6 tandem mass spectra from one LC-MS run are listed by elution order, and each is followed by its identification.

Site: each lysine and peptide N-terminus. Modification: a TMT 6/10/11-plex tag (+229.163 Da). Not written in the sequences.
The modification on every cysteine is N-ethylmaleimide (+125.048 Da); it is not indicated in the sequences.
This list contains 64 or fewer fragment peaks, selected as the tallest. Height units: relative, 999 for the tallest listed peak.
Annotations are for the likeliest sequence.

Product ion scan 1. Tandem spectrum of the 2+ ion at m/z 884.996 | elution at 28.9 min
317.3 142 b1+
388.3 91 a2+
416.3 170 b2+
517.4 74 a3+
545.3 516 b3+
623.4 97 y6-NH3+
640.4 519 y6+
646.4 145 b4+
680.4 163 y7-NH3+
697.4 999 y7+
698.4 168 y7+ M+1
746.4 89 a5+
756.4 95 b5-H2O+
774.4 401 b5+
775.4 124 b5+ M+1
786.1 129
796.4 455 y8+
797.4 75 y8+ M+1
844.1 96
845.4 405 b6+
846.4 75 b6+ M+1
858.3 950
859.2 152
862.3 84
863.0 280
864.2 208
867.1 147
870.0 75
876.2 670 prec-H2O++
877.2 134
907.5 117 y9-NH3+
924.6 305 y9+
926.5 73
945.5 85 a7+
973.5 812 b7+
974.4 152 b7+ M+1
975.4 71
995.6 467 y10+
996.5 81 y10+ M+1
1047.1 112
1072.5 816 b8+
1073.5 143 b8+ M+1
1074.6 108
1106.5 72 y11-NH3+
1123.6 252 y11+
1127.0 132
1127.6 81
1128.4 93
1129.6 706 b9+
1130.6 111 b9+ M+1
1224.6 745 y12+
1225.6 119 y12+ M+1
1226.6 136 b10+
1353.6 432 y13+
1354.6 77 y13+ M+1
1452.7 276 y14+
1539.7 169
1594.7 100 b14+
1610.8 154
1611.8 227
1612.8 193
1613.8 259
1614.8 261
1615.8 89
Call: SVETQAQVGPPALSR
P(correct): 99%
Alternatives: n/a
Calculated mass: 1767.9682 Da
Neutral mass: 1767.977 Da

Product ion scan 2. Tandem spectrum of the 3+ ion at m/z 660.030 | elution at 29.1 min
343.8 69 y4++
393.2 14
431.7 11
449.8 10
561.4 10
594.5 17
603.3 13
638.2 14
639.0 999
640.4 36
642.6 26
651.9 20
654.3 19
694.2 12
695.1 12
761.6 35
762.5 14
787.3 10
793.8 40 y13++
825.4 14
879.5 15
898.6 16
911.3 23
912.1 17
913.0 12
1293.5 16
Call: YPGM[Oxidation]PAFAPDKPGR
P(correct): 90%
Alternatives: n/a
Calculated mass: 1977.0548 Da
Neutral mass: 1977.068 Da

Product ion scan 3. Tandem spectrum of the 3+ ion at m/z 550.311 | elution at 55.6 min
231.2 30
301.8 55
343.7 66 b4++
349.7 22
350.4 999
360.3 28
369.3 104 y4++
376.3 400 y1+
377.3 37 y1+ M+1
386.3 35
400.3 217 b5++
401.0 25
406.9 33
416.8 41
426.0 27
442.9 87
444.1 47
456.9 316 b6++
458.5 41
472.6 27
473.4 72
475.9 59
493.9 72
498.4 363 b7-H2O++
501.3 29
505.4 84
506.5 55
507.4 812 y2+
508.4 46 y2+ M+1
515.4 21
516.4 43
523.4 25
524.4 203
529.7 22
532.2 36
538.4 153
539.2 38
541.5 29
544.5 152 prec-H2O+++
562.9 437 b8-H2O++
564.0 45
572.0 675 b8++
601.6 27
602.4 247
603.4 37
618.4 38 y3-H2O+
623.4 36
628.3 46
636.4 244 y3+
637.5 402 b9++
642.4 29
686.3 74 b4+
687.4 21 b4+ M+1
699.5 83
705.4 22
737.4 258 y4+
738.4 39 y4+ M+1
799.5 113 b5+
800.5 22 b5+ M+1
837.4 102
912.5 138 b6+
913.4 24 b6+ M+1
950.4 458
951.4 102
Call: HGFDLLTEMK
P(correct): 99%
Alternatives: n/a
Calculated mass: 1647.9060 Da
Neutral mass: 1647.911 Da

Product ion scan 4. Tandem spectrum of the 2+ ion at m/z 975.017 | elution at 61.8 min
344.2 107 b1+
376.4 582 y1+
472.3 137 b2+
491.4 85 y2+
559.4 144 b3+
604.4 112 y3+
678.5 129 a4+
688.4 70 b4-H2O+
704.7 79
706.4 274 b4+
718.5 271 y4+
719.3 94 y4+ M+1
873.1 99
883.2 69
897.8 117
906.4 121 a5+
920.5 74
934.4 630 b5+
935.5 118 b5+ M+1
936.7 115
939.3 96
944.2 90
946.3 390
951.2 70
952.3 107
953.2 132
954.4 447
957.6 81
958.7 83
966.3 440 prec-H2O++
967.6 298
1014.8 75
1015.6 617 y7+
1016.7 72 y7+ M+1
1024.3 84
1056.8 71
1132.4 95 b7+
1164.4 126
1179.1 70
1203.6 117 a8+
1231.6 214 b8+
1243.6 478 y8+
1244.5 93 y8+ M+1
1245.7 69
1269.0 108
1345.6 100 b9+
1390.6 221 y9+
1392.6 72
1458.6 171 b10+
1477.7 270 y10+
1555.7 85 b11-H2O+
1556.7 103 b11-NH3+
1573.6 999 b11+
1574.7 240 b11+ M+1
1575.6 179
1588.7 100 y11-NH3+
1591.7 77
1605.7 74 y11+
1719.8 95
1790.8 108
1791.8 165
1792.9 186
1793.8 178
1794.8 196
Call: NQSFCPTVNLDK
P(correct): 99%
Alternatives: n/a
Calculated mass: 1948.0130 Da
Neutral mass: 1948.019 Da

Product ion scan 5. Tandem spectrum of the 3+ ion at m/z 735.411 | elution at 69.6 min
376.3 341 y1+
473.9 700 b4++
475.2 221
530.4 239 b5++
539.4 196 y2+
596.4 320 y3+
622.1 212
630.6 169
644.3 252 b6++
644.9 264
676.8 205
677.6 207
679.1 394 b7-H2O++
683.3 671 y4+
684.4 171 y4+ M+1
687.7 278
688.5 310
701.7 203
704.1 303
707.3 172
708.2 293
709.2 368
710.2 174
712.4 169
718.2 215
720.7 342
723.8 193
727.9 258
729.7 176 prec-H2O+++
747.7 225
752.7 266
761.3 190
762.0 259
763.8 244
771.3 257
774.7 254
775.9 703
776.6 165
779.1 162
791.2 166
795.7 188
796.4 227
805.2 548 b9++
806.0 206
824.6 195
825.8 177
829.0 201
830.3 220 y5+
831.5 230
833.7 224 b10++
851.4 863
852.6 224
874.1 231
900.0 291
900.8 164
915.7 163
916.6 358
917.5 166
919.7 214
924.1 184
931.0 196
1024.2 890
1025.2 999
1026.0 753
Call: MKVELCSFSGYK
P(correct): 99%
Alternatives: n/a
Calculated mass: 2203.1990 Da
Neutral mass: 2203.211 Da

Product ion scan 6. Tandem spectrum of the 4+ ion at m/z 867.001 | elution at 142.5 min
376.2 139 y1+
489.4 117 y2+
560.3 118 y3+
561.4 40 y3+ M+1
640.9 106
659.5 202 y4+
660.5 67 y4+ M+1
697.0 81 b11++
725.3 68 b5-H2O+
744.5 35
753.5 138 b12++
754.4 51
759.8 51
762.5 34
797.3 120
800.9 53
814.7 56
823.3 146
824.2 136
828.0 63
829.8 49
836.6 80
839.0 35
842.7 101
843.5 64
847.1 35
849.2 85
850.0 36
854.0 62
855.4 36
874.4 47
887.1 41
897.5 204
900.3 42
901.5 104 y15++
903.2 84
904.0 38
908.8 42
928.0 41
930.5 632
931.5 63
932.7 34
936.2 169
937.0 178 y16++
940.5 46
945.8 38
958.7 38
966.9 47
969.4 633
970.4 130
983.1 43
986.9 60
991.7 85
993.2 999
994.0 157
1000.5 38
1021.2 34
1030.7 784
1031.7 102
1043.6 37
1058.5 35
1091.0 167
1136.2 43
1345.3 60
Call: VEEGVPQVLVLISAGPSSDEIRDSVVALK
P(correct): 90%
Alternatives: n/a
Calculated mass: 3463.9543 Da
Neutral mass: 3463.975 Da

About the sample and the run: The sample was obtained from Mus musculus. The protein sample was treated with trypsin for digestion. Acquisition details: instrument LTQ Orbitrap Velos, fragmentation CID. MS2 resolution: low (0.5 m/z tolerance).